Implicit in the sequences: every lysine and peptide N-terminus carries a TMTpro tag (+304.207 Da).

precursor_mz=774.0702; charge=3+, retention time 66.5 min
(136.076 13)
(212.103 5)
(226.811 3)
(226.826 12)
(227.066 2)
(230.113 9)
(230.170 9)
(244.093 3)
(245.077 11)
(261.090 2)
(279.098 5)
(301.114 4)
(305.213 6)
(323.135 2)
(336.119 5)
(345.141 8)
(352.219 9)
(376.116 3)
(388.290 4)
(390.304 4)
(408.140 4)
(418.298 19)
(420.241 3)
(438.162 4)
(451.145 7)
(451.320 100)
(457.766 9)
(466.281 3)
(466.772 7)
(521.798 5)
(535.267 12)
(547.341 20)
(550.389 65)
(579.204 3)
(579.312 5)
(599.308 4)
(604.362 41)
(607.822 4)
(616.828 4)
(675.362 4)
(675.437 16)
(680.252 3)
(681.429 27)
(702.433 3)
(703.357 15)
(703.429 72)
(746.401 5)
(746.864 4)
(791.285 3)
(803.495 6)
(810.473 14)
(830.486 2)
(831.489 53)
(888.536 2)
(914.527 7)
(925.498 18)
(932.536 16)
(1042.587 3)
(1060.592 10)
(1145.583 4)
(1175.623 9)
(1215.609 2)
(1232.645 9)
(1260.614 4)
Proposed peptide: LEGVQTQDGYDEMVK
P(correct): 99%
Modified residues: only the fixed ones | Precursor mass error: -1.1 ppm | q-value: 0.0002 | Observed mass: 2319.189 Da
Fragment assignments:
y1 +K	451.320
y2 +V	550.389
y3 +M	681.429
y4 +E	810.473
y5 +D	925.498
y7 +GY	1145.583
y8 +D	1260.614
b1 +L	418.298
b2 +E	547.341
b3 +G	604.362
b4 +V	703.429
b5 +Q	831.489
b6 +T	932.536
b7 +Q	1060.592
b8 +D	1175.623
b9 +G	1232.645
b6-H2O	914.527
b7-H2O	1042.587
b9-NH3	1215.609
a1	390.304
a4	675.437
a5	803.495
internal QT-H2O	212.103
internal DE-H2O	227.066
internal QT	230.113
internal QD	244.093
internal DE	245.077
internal EM	261.090
internal YD	279.098
internal QDG	301.114
internal DGY	336.119
internal TQD	345.141
internal DEM	376.116
internal YDE	408.140
internal DGYD	451.145
imm(Y)	136.076
cleaved tag	305.213

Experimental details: Digestion protease: trypsin. The instrument in this experiment was Orbitrap Fusion Lumos.